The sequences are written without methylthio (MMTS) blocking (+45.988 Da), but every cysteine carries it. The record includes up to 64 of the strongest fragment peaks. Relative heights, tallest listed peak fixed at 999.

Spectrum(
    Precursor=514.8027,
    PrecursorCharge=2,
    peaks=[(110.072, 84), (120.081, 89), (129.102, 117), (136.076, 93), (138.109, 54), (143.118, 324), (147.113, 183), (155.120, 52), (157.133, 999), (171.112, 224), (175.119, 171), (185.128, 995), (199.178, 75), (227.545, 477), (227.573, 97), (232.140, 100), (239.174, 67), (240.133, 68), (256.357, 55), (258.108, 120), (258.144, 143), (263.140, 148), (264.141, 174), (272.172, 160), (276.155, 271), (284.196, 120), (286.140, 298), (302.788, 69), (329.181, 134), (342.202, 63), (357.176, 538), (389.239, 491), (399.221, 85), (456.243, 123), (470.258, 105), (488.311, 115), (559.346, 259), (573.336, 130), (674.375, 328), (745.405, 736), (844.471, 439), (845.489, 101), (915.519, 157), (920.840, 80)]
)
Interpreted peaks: y1 = 147.113 | y2 = 276.155 | y3 = 389.239 | y4 = 488.311 | y5 = 559.346 | y6 = 674.375 | y7 = 745.405 | y8 = 844.471 | y9 = 915.519 | b2 = 185.128 | b3 = 284.196 | b5 = 470.258 | y1-H2O = 129.102 | y2-H2O = 258.144 | y6-NH3²⁺ = 329.181 | a2 = 157.133 | int AV-CO = 143.118 | int AV = 171.112 | int ADA = 258.108 | int VAD = 286.140 | int VIE = 342.202 | int AVAD = 357.176 | int DAVI = 399.221
Putative IDs:
1. LAVADAVIEK (99%)
Modified residues: none
Chemical formula: C46H81N11O15
Monoisotopic mass: 1027.5914 Da
Error: -0.5 ppm
Bonds covered: 9 of 9
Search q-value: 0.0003
From protein: Tryptophan--tRNA ligase, mitochondrial (WARS2, Q9UGM6)
Species: Homo sapiens
Precursor neutral mass: 1027.591 Da
Residues the ladder does not order: none

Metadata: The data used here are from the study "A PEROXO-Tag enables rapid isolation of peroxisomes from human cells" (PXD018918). Species of origin: Homo sapiens. Conditions of this sample: strain: HEK293T; material: whole-cell lysate; extract: none (whole-cell digest); pool: Control-PEROXO and HA-PEROXO cells combined, high pH fractionated. The sample was digested using trypsin. The instrument was Q Exactive HF-X.